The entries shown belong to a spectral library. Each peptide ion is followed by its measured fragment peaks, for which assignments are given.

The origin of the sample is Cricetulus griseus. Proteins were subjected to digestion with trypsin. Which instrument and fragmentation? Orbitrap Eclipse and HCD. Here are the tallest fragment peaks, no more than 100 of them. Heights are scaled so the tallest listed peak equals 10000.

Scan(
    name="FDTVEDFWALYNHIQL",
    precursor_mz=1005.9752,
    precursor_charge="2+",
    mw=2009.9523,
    mz_values=[159.092,169.133,173.128,183.149,185.165,201.123,209.103,212.103,217.137,227.102,229.119,242.150,243.132,248.162,251.151,252.108,263.102,298.139,314.208,344.145,346.139,364.149,365.147,392.139,415.171,417.212,445.200,463.220,510.306,528.256,590.306,591.351,599.293,624.342,641.336,656.314,689.285,707.294,712.378,770.392,787.414,799.377,826.496,840.433,843.396,898.440,899.466,900.501,901.479,904.929,941.976,942.453,949.525,963.492,971.529,972.549,976.466,976.988,985.481,989.469,1026.013,1028.511,1033.504,1035.016,1035.502,1068.523,1069.046,1078.051,1099.516,1108.543,1109.058,1111.485,1120.538,1134.084,1157.608,1159.594,1161.562,1173.087,1173.578,1214.582,1215.109,1223.595,1235.578,1236.546,1270.635,1289.608,1304.674,1305.699,1321.185,1321.698,1322.181,1346.622,1364.613,1386.215,1418.620,1419.700,1463.682,1532.728,1548.740,1597.746],
    intensity_values=[2077,1577,5551,1750,1511,4571,2367,1952,2306,1988,1514,3383,2449,1481,1803,1632,6164,1529,2211,2071,7207,9250,1683,1699,2817,2350,3377,2022,5098,4485,2040,2976,2767,4211,1611,2196,1773,2022,2467,2177,5881,1767,1656,1735,1715,2708,2110,5143,1833,3261,1787,2114,1821,2211,10000,4893,1898,2207,3448,2062,2832,2929,5548,3976,5479,1508,1918,1736,1474,2394,2047,1772,2000,2277,6325,2399,1629,1586,3734,2948,4958,2373,4387,2432,4401,2129,2829,2499,2647,5852,3880,1476,3764,2083,2027,4973,2610,2312,5825,2077],
    ion=["immonium W","","","","","","","","","","","y2-H2O","y2-NH3","","","","b2","","","int. VED","b3-H2O","b3","","","int. YNH","","b4-H2O","b4","y4","int. LYNH","","","","y5","","","b6-H2O","b6","","y6-NH3","y6","","","","","","","y7","","","","","","","y8","","","","","","","","","","","","","","","","","b9","","","y9","","","","","","","","","","","","y10","","","","","","","","","y11","","","y12",""]
)
ID confidence: secure, 99%

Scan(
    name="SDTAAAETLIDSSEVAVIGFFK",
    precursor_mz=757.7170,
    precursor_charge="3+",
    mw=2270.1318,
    mz_values=[159.092,173.128,175.119,186.124,187.144,199.179,200.139,201.087,201.124,203.066,214.116,215.139,217.080,228.134,242.150,251.780,281.052,286.104,294.178,299.061,304.116,306.145,313.154,314.206,342.202,355.068,375.201,415.032,446.242,450.248,471.245,498.271,517.225,537.278,611.357,634.363,640.736,650.352,651.359,710.423,712.376,729.299,730.326,779.397,781.456,822.439,880.525,881.514,894.440,895.437,909.433,922.032,1009.553,1010.556,1029.587,1057.519,1058.495,1059.517,1171.574,1242.613,1298.676,1299.659,1411.762,1760.259,2276.830],
    intensity_values=[2874,1895,3865,1846,6655,1489,2419,1317,1631,2020,1743,5381,2378,4282,1440,1523,1931,1725,1992,2769,1562,3486,2141,1932,1526,2047,10000,1971,3708,1532,1453,4429,2045,4294,5288,1398,1422,2405,2778,3623,1385,1663,2048,2485,5605,2041,3462,2384,5034,5474,2058,1591,1719,1799,3125,3364,7251,3894,2405,1984,2286,2949,1606,1750,1487],
    ion=["","","","","","","","","","b2","int. AAA","","","","","","","b3-H2O","y2","","b3","","","","int. LID","","","","","","","y4","b6","","y5","","","","","y6","","b8-H2O","","","y7","","y8","","","","","","y9","y9 M+1","","","","","","","y12","","y13","",""]
)
ID confidence: secure, 99%

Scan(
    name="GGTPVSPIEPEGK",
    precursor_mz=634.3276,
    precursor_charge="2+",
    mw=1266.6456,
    mz_values=[136.075,147.112,153.102,159.075,169.097,169.133,170.092,173.128,175.118,181.096,185.092,187.070,188.103,197.128,198.087,199.108,201.123,204.134,213.086,216.098,227.101,240.132,249.160,266.151,267.145,269.123,272.171,277.154,279.096,280.166,284.161,295.139,298.174,319.159,340.188,366.214,367.198,368.192,374.238,375.131,385.206,394.209,404.236,412.217,419.721,427.218,428.721,430.159,430.229,463.228,470.232,470.731,481.240,488.282,492.220,499.246,517.776,519.266,526.784,541.261,559.271,560.265,566.280,568.302,577.311,586.316,596.277,597.281,598.293,599.304,602.829,606.314,616.313,623.331,625.330,625.817,642.841,672.355,691.375,693.257,699.368,728.333,743.345,744.344,763.400,765.391,769.408,792.335,820.419,838.418,856.439,862.471,921.381,955.507,988.440,992.396,993.501,1021.469,1052.559,1103.476],
    intensity_values=[2442,966,295,264,291,4190,1448,503,835,869,321,265,299,2620,359,325,314,1852,282,1057,286,286,734,277,385,395,262,434,278,1129,2030,542,312,274,377,446,321,290,335,383,491,986,278,687,297,420,785,297,5295,310,381,425,827,320,275,389,494,340,5291,717,979,301,354,2876,333,688,675,760,425,418,275,256,1697,603,1447,740,311,493,274,517,259,284,387,779,762,299,7105,429,584,917,10000,356,366,2330,308,1054,258,279,2728,565],
    ion=["","y1","","int. GT","","int. PV-CO","","","","int. TP-H2O","int. SP","int. EG","a3","int. PV","b3-H2O","int. TP","","y2","","b3","int. EP","","","int. PVS-H2O","","","","","","int. TPV-H2O","int. PVS","b4-H2O","int. TPV","","int. PIE","","","","","","y7²⁺","b5-H2O","","b5","y8-H2O²⁺","int. SPIE","y8²⁺","","y4","","","","b6-H2O","","","b6","y10-H2O²⁺","","y10²⁺","y5-H2O","y5","","int. PIEPE","y11-H2O²⁺","y11²⁺","","","","","","","","","","precursor-H2O²⁺","precursor-NH3²⁺","","y6","b8-H2O","","","","","","","","y7","","b9-H2O","","y8","","","y9","","","","","y10",""]
)
ID confidence: secure, 99%